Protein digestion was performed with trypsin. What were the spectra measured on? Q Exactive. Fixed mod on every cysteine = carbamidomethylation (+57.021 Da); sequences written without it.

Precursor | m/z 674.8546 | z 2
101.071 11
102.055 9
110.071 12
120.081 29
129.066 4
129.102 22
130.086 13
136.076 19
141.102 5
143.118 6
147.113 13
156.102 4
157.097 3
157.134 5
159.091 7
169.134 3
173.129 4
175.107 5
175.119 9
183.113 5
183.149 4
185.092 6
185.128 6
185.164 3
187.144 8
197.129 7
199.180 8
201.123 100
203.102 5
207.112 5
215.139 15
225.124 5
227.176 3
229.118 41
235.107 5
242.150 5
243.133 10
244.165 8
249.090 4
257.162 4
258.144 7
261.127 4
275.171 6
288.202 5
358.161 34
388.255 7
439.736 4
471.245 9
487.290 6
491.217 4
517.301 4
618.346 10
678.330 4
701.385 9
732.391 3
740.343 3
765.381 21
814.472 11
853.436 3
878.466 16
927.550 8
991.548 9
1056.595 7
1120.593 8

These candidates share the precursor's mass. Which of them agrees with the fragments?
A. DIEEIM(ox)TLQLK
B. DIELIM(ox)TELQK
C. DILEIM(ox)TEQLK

Answer: B
Count the b and y ions that match: 6 for A, 13 for B and 10 for C.

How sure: 99%
What each peak is: 101.071 is immonium Q; 102.055 is immonium E; 129.102 is y1-H2O; 130.086 is y1-NH3; 147.113 is y1; 199.180 is internal-LI-CO; 201.123 is a2; 215.139 is internal-IE-CO; 225.124 is internal-IE-H2O; 227.176 is internal-LI; 229.118 is b2; 242.150 is internal-LQ; 243.133 is internal-IE; 249.090 is internal-M(ox)T; 257.162 is y2-H2O; 258.144 is y2-NH3; 261.127 is internal-IM(ox); 275.171 is y2; 358.161 is b3; 388.255 is y3; 439.736 is y7++; 471.245 is b4; 491.217 is internal-IM(ox)TE; 517.301 is y4; 618.346 is y5; 701.385 is y6-CH4SO; 765.381 is y6; 814.472 is y7-CH4SO; 878.466 is y7; 927.550 is y8-CH4SO; 991.548 is y8; 1056.595 is y9-CH4SO; 1120.593 is y9